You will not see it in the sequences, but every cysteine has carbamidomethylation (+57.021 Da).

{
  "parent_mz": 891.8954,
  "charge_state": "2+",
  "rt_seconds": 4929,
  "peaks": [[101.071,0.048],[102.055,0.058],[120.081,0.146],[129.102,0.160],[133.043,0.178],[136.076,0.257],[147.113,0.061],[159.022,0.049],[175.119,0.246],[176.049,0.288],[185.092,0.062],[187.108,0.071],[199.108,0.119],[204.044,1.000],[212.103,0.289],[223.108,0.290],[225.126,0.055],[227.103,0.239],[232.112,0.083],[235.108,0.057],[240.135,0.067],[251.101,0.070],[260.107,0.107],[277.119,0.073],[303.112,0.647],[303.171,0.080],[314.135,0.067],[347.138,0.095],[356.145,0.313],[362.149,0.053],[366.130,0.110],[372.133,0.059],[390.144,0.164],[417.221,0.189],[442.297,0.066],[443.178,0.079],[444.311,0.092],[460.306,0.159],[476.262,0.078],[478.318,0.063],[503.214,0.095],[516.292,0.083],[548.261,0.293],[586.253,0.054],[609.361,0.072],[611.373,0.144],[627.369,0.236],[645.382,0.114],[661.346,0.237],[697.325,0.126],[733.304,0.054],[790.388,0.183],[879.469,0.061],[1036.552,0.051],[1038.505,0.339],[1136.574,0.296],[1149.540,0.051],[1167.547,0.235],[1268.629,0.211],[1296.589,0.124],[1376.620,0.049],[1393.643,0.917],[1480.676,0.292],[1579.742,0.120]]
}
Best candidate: (+43.01)-CVSPEEFTEIMNQR
ID confidence: 99%
Close rivals: none in contention
Mods: carbamylation on the N-terminus
Chemical formula: C73H115N21O27S2
Observed mass: 1781.776 Da
Fragment assignments: [(101.071, "imm. Q"), (102.055, "imm. E"), (120.081, "imm. F"), (133.043, "imm. C(cam)"), (175.119, "y1"), (176.049, "a1"), (185.092, "internal SP"), (187.108, "internal VS"), (199.108, "internal PE-28"), (204.044, "b1"), (227.103, "internal PE"), (277.119, "internal EF"), (303.112, "b2"), (314.135, "internal SPE"), (356.145, "internal PEE"), (362.149, "a3"), (372.133, "b3-18"), (390.144, "b3"), (417.221, "y3"), (443.178, "internal SPEE"), (503.214, "internal PEEF"), (548.261, "y4"), (661.346, "y5"), (697.325, "y11(2+)"), (733.304, "internal PEEFTE"), (790.388, "y6"), (1038.505, "y8"), (1149.540, "y9-18"), (1167.547, "y9"), (1296.589, "y10"), (1376.620, "y11-17"), (1393.643, "y11"), (1480.676, "y12"), (1579.742, "y13")]

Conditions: In terms of species, the sample is from Homo sapiens. Conditions of this sample: material: liver tissue; method: LC-MS/MS, Q Exactive HF. Digestion: trypsin. The experiment used HCD for fragmentation.